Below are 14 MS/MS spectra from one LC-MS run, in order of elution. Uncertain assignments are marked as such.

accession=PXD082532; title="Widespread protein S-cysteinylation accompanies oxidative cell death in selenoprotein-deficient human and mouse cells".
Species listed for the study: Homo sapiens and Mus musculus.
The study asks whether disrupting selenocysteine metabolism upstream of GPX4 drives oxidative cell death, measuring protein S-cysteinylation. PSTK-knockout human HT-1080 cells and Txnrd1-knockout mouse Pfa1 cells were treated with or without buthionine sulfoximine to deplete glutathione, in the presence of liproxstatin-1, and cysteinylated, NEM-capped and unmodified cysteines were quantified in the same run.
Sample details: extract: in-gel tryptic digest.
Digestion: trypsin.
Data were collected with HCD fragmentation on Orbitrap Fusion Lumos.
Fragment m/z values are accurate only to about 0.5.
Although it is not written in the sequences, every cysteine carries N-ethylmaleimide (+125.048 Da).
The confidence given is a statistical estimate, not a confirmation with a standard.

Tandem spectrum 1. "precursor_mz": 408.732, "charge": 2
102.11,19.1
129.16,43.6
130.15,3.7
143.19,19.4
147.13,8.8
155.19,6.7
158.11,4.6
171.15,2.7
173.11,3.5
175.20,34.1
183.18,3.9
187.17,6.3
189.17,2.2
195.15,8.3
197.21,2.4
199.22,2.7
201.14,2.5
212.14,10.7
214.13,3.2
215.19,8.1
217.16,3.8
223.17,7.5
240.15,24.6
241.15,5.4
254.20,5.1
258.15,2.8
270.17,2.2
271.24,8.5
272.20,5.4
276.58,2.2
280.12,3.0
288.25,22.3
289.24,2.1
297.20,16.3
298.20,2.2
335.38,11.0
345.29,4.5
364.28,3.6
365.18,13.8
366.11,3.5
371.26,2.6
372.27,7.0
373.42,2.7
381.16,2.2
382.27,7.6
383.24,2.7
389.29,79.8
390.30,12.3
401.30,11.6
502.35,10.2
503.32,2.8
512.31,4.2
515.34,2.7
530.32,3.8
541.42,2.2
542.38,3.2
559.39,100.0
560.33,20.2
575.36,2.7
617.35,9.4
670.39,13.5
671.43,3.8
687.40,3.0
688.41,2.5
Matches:
- QEGGLGKK, more likely than not, 70%
- QEGLGGKK, less likely, 15%
- AEGGLLTR, less likely, 5%
- EQGITLR, less likely, 5%
Explained peaks, taking the likeliest candidate:
  559.39 y6
  129.16 y1-H2O
  240.15 b2-H2O
  560.33 y6 13C
  297.20 b3-H2O
  670.39 b7
  502.35 y5
  147.13 y1
  372.27 b4
  258.15 b2
  503.32 y5 13C

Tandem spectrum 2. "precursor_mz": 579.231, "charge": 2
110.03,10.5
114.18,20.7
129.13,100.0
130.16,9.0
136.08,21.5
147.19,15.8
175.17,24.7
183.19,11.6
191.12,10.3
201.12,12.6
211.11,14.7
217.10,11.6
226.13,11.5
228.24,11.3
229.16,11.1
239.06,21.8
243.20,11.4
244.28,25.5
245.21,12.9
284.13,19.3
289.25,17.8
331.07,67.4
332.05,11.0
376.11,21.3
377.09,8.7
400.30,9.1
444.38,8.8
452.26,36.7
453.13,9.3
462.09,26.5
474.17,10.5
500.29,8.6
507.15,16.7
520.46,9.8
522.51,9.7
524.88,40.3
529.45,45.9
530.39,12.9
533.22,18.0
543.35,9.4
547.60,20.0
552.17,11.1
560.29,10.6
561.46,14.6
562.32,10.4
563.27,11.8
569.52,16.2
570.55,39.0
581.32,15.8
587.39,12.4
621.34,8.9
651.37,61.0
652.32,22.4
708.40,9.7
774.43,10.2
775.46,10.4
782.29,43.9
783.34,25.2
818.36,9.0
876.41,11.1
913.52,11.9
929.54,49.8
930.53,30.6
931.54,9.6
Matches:
- CM[+15.9949]MAQYNR, almost certain, 99%
Explained peaks:
  651.37 y5
  929.54 y7
  782.29 y6
  570.55 p-H2O++
  452.26 y3
  930.53 y7 13C
  783.34 y6 13C
  175.17 y1
  652.32 y5 13C
  136.08 imm. Y
  376.11 b2
  289.25 y2
  507.15 b3
  201.12 a1
  563.27 y4-NH3
  560.29 b4-H2O
  453.13 y3 13C

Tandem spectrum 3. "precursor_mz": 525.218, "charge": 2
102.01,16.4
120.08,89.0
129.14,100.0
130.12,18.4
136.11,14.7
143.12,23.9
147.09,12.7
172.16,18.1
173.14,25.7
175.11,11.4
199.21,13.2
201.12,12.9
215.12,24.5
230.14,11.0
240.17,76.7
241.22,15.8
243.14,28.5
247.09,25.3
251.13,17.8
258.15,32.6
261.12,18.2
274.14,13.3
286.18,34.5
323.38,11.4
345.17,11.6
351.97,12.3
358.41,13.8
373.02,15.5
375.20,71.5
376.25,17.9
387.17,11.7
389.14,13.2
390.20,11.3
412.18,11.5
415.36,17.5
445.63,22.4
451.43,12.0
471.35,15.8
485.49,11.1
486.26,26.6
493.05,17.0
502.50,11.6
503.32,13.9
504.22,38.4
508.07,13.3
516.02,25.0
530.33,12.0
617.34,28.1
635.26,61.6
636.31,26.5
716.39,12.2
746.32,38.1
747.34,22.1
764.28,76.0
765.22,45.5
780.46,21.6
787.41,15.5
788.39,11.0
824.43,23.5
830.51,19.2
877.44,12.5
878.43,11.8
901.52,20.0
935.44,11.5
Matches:
- DGLEMEKC, almost certain, 99%
Explained peaks:
  764.28 y5
  375.20 y2
  635.26 y4
  765.22 y5 13C
  504.22 y3
  286.18 b3
  258.15 a3
  486.26 y3-H2O
  636.31 y4 13C
  173.14 b2
  247.09 y1
  376.25 y2 13C
  877.44 y6

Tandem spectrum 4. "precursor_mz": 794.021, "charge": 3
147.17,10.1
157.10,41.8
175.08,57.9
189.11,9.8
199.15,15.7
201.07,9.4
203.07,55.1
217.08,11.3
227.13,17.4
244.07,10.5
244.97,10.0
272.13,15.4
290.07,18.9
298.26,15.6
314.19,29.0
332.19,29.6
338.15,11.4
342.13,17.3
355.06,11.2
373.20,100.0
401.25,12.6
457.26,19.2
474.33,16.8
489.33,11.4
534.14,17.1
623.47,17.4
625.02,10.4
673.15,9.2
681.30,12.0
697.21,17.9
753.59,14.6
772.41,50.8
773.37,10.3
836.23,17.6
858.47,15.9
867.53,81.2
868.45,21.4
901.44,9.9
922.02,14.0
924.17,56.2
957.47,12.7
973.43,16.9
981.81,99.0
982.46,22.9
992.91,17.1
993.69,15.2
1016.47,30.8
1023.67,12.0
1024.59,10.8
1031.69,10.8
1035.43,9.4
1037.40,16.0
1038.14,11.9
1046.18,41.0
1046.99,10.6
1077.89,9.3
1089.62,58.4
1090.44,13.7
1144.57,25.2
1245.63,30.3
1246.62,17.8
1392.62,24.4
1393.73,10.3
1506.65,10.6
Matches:
- SDSEDICLFTKDEPNSTPEK, almost certain, 99%
Explained peaks:
  373.20 y3
  981.81 y16++
  867.53 y14++
  1089.62 y18++
  175.08 a2
  924.17 y15++
  203.07 b2
  772.41 y7
  1046.18 y17++
  1016.47 y9
  1245.63 y11
  1144.57 y10
  1392.62 y12
  457.26 y4-NH3
  290.07 b3
  697.21 y12++
  1246.62 y11 13C
  623.47 y11++
  534.14 b5
  474.33 y4
  858.47 y14-H2O++
  272.13 b3-H2O
  753.59 y13++
  338.15 y6++
  1393.73 y12 13C
  773.37 y7 13C
  147.17 y1
  901.44 y8

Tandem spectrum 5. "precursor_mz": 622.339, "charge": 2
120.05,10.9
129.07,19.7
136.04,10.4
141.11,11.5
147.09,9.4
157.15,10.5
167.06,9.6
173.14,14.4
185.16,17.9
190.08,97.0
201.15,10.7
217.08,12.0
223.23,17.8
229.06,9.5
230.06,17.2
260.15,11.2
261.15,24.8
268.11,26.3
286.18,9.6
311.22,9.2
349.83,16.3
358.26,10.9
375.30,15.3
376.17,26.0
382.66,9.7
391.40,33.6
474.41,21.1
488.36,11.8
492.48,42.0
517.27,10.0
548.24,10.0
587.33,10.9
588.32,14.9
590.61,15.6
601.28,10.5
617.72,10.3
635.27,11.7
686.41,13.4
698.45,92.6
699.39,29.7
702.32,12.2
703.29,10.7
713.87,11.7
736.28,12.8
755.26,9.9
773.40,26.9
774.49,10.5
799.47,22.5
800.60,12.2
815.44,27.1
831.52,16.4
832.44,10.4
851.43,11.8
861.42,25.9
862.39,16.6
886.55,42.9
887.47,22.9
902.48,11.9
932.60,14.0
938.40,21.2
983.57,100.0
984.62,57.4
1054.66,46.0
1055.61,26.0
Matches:
- [+42.0106]-M[+15.9949]APSTPLLTVR, almost certain, 99%
Explained peaks:
  983.57 y9
  190.08 b1
  698.45 y6
  984.62 y9 13C
  1054.66 y10
  886.55 y8
  492.48 y9++
  391.40 y7-H2O++
  699.39 y6 13C
  1055.61 y10 13C
  261.15 b2
  887.47 y8 13C
  799.47 y7
  349.83 y6++
  375.30 y3
  800.60 y7 13C
  488.36 y4
  851.43 b8-H2O
  358.26 b3 or y3-NH3
  601.28 y5
  157.15 y1-H2O

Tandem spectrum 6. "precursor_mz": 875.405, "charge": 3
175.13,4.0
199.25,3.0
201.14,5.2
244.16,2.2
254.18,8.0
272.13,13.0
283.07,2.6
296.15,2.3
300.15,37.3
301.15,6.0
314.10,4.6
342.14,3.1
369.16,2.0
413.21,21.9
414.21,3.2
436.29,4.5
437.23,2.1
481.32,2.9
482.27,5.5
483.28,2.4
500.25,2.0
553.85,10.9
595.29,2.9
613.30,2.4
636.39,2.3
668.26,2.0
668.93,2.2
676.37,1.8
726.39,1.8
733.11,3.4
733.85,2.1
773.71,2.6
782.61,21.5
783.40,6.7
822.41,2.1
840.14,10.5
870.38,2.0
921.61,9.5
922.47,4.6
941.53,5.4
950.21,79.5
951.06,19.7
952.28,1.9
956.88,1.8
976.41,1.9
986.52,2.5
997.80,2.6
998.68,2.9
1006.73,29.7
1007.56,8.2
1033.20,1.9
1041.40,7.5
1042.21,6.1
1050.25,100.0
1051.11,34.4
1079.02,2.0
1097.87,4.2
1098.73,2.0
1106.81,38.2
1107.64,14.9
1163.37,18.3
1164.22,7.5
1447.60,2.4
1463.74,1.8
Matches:
- ACLISLGYDVENDRQGEAEFNR, almost certain, 99%
Explained peaks:
  1050.25 y18++
  950.21 y16++
  1106.81 y19++
  300.15 b2
  1006.73 y17++
  413.21 b3
  782.61 y13++
  1163.37 y20++
  272.13 a2 or y2-NH3
  553.85 y9++
  840.14 y14++
  921.61 y15++ or b16-H2O++
  436.29 y3
  175.13 y1
  733.11 y12++
  414.21 b3 13C
  595.29 b5-H2O
  613.30 b5
  1447.60 y12-NH3
  822.41 y7
  668.26 y11++
  726.39 b6

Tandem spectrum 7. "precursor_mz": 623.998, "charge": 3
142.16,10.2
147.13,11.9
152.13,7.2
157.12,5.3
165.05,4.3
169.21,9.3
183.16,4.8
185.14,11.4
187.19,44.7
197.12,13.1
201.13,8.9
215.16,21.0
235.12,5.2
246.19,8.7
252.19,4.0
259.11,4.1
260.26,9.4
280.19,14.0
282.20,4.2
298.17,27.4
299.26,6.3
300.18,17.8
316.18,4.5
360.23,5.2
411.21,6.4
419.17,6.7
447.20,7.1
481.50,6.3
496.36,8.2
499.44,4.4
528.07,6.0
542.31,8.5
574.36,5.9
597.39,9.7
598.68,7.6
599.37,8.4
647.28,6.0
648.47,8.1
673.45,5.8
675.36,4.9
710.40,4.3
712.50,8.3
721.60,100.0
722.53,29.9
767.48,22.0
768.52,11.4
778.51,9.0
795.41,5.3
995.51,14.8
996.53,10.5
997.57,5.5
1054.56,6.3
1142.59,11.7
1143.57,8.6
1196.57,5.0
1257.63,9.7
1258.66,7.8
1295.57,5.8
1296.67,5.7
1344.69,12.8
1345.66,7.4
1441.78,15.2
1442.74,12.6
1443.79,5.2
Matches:
- LTTLPSDFCGLTHLVK, almost certain, 99%
Explained peaks:
  721.60 y12++
  187.19 a2
  298.17 b3-H2O
  767.48 y7
  215.16 b2
  1441.78 y12
  995.51 y8
  197.12 b2-H2O
  1344.69 y11
  1442.74 y12 13C
  147.13 y1
  1142.59 y9
  768.52 y7 13C
  996.53 y8 13C
  597.39 y5
  1257.63 y10
  246.19 y2
  1143.57 y9 13C
  712.50 y12-H2O++
  496.36 y4
  1258.66 y10 13C
  1345.66 y11 13C
  411.21 b4-H2O
  316.18 b3

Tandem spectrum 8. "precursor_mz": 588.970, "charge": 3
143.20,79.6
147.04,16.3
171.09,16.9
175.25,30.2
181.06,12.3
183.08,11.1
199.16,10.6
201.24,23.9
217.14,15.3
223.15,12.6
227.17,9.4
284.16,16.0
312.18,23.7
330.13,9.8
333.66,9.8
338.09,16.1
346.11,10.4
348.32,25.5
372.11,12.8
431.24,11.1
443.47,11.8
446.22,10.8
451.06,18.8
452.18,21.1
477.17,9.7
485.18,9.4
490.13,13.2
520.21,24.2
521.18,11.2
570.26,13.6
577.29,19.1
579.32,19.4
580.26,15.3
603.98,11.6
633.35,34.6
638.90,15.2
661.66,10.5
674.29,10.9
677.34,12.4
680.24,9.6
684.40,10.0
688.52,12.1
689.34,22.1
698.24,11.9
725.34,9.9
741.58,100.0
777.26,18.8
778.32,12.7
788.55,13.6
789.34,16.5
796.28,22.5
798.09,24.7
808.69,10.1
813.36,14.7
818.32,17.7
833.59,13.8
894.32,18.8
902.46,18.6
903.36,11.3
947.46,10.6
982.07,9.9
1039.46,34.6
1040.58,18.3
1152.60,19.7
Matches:
- GLLSELLHNCDGQLK, almost certain, 99%
Explained peaks:
  741.58 y12++
  143.20 a2
  633.35 y10++
  1039.46 y8
  798.09 y13++
  520.21 y8++
  452.18 y7++
  1152.60 y9
  902.46 y7
  1040.58 y8 13C
  171.09 b2
  147.04 y1
  284.16 b3
  223.15 y4++
  903.36 y7 13C

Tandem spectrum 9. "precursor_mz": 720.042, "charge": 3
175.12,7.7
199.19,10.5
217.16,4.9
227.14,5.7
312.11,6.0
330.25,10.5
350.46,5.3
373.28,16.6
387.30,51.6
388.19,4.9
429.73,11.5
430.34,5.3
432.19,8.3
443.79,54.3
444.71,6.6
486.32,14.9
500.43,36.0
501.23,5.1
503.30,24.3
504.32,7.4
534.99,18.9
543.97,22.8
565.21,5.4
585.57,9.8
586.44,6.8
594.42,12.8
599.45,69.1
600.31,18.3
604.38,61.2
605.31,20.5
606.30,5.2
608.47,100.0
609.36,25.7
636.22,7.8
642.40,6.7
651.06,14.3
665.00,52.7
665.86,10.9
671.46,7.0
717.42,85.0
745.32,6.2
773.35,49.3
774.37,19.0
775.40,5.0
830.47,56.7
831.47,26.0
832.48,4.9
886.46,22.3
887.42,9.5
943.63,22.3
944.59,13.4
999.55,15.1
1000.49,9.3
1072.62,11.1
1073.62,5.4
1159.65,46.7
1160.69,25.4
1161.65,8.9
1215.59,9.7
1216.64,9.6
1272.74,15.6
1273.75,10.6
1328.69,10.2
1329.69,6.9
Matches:
- CQHAAHIISELILTAQER, almost certain, 99%
Explained peaks:
  608.47 b10++
  717.42 y6
  599.45 b10-H2O++
  604.38 y5
  830.47 y7
  443.79 b7++ or b11+++
  665.00 b11++
  387.30 b6++
  773.35 b6
  1159.65 y10
  500.43 b8++
  831.47 y7 13C
  1160.69 y10 13C
  503.30 y4
  543.97 b9++
  886.46 b7
  943.63 y8
  605.31 y5 13C
  774.37 b6 13C
  534.99 b9-H2O++
  1272.74 y11
  999.55 b8
  486.32 y4-NH3
  944.59 y8 13C
  1072.62 y9
  1273.75 y11 13C
  1328.69 b11
  1215.59 b10
  887.42 b7 13C
  1000.49 b8 13C
  432.19 y3
  636.22 b5
  175.12 y1
  504.32 y4 13C
  1329.69 b11 13C
  745.32 a6
  1073.62 y9 13C
  565.21 b4

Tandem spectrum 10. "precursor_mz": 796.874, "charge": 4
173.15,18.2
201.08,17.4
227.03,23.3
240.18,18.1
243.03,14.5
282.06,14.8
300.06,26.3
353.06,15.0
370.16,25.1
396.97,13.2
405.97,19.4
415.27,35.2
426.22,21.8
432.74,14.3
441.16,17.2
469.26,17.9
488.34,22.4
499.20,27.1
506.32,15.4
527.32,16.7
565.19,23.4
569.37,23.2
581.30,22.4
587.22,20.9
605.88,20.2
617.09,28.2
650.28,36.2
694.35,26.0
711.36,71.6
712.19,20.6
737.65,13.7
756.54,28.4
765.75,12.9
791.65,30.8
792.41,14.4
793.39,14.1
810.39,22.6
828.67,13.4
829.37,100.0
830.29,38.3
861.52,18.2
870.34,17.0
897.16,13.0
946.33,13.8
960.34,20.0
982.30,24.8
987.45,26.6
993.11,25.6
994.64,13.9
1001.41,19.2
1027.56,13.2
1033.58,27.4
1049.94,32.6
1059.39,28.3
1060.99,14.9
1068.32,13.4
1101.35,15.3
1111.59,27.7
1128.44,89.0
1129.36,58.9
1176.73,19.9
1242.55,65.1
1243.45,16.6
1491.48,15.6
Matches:
- QQLVELVAEQADLEQTFNPSDPDCVDR, highly likely, 90%
Explained peaks:
  829.37 y6
  1128.44 y9
  711.36 b6
  1242.55 y10
  1129.36 y9 13C
  830.29 y6 13C
  415.27 y6++
  694.35 b6-NH3
  370.16 b3
  581.30 b5-NH3
  712.19 b6 13C
  469.26 b4
  1243.45 y10 13C
  353.06 b3-NH3

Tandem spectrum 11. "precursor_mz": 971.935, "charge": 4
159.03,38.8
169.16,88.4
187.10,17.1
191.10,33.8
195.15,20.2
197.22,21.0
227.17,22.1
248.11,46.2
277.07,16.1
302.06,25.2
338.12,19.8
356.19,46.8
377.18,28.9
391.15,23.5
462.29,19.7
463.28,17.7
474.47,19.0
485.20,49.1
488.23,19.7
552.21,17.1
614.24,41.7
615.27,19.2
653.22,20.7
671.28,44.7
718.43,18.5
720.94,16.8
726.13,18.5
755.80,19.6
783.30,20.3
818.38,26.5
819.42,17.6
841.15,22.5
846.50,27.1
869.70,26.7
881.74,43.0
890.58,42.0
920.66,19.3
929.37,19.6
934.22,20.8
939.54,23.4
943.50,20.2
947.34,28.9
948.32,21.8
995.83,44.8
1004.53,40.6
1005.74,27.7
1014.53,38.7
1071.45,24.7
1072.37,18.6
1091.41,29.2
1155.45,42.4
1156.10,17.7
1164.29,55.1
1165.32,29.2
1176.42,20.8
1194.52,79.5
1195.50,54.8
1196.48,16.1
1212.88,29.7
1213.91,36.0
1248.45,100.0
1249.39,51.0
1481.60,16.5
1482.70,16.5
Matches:
- APPPVFYNKPPEIDITCWDADPVPEEEEGFEGGD, highly likely, 90%
Explained peaks:
  1248.45 b21++
  169.16 b2
  1194.52 y11
  1195.50 y11 13C
  248.11 y3
  1155.45 b19++
  890.58 b16++
  1004.53 b17++
  159.03 imm. W
  1014.53 b9
  191.10 y2
  377.18 y4
  1176.42 y11-H2O
  462.29 b5
  726.13 b13++

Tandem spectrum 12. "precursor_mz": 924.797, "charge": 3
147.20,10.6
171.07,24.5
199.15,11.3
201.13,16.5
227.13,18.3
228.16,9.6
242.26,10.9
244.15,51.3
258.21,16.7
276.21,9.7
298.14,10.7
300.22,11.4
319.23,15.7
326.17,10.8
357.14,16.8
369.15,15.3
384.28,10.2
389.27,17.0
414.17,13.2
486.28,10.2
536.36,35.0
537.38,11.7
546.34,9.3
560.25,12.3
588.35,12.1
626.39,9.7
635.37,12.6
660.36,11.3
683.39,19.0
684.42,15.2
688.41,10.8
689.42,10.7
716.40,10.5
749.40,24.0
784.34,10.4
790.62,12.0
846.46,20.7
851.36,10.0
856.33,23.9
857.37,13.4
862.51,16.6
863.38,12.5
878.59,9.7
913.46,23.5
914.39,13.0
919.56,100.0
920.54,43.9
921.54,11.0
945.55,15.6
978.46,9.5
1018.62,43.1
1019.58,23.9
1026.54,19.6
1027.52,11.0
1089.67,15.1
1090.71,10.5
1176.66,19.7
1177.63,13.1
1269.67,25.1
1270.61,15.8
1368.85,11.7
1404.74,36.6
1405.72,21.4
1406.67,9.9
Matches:
- AVENPTATEIQDVCSAVGLNVFLEK, almost certain, 99%
Explained peaks:
  919.56 y8
  920.54 y8 13C
  1018.62 y9
  1404.74 y12
  536.36 y4
  1269.67 b12
  171.07 b2
  749.40 y6
  1019.58 y9 13C
  913.46 b9
  1405.72 y12 13C
  1176.66 y11
  1026.54 b10
  683.39 b7
  389.27 y3
  258.21 y2-H2O
  862.51 y7
  1270.61 b12 13C
  1089.67 y10
  414.17 b4
  1177.63 y11 13C
  914.39 b9 13C
  635.37 y5
  537.38 y4 13C
  300.22 b3
  1027.52 b10 13C
  147.20 y1
  1090.71 y10 13C
  784.34 b8
  626.39 b12-H2O++
  276.21 y2

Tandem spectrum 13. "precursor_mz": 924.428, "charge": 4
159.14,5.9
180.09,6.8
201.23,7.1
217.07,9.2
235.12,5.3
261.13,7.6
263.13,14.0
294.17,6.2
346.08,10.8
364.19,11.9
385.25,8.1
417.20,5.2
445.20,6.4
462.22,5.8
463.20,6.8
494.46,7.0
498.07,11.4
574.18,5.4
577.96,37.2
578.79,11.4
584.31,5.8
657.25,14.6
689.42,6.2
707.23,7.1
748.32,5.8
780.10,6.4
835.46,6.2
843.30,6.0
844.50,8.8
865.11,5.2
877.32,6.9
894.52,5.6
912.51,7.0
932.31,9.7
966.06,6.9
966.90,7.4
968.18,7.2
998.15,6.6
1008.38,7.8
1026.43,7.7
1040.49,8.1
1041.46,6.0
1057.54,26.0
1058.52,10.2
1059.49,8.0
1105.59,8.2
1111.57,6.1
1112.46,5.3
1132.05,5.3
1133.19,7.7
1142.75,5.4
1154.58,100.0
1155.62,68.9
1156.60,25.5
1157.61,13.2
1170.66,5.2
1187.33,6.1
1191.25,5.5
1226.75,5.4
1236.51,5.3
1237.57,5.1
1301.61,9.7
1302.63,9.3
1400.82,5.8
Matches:
- FDTVEDFWALYNHIQLSSNLM[+15.9949]PGCDYSLFK, highly likely, 90%
Explained peaks:
  1154.58 y9
  1155.62 y9 13C
  577.96 y9++
  1057.54 y8
  657.25 y5
  263.13 b2
  364.19 b3
  1058.52 y8 13C
  1301.61 y10
  1302.63 y10 13C
  1105.59 y27-H2O+++ or y27-NH3+++
  707.23 b6
  494.46 y4
  463.20 b4
  445.20 b4-H2O
  689.42 b6-H2O
  294.17 y2
  1111.57 b9
  159.14 imm. W
  1132.05 b19-H2O++
  235.12 a2
  1112.46 b9 13C

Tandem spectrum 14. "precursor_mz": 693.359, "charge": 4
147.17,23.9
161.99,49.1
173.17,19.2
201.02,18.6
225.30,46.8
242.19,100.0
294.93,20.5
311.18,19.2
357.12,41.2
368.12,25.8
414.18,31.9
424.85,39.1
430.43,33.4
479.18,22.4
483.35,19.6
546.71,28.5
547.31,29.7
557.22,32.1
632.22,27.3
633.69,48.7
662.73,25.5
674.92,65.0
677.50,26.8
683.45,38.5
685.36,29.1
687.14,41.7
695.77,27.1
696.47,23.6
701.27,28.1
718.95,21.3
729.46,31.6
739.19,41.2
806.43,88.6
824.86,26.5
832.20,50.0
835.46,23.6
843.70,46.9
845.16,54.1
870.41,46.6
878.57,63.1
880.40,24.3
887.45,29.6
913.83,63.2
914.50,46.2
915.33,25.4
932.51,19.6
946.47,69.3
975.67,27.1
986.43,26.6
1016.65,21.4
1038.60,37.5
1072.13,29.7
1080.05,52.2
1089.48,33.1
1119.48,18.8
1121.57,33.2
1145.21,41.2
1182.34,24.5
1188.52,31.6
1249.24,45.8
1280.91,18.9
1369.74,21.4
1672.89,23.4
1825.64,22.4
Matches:
- IQLQLVLHAGDTTNFHFSNESTAVK, almost certain, 99%
Explained peaks:
  242.19 b2
  806.43 y22+++
  913.83 y17++
  1038.60 y19++
  1188.52 b11
  695.77 b13++
  677.50 b6-H2O
  147.17 y1
  835.46 y8
  1825.64 y17
  1016.65 b9
  483.35 b4
  1119.48 y10